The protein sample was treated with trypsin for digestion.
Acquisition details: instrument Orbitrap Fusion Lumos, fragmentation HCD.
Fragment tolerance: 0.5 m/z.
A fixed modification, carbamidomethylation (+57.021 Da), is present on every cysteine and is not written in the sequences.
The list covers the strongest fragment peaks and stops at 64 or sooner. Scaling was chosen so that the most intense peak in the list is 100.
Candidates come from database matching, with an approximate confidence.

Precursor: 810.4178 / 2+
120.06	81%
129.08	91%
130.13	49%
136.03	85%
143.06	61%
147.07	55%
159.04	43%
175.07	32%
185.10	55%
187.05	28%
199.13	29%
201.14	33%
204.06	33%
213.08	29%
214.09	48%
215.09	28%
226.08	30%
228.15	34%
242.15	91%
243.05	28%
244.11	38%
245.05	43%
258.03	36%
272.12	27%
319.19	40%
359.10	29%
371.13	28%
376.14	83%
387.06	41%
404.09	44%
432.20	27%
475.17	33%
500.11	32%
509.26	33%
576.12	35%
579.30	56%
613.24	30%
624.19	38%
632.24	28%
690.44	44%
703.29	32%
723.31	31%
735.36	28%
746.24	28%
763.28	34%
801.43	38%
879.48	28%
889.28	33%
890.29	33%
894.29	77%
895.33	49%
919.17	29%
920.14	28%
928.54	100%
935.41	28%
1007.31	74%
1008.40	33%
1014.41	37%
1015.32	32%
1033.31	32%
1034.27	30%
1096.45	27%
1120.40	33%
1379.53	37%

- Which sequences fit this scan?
  - LQEELLGNVDTNFK: high, 99%

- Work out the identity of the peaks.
  147.07 is y1, 509.26 is y4, 624.19 is y5, 723.31 is y6, 894.29 is y8, 1007.31 is y9, 1120.40 is y10, 242.15 is b2, 371.13 is b3, 500.11 is b4, 613.24 is b5, 129.08 is y1-18, 879.48 is b8-18, 214.09 is a2, 801.43 is parent-18(2+), 120.06 is immonium F, 895.33 is y8 isotope, 1008.40 is y9 isotope

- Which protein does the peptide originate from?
  Uncharacterized protein (A0A913Y614), residues 177 to 190.

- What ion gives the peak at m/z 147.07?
  You are looking at y1 at m/z 147.07, which corresponds to the last residue (K), charge 1+.

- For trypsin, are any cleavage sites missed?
  Count: 0.

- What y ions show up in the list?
  y1, y4, y5, y6, y8, y9 and y10.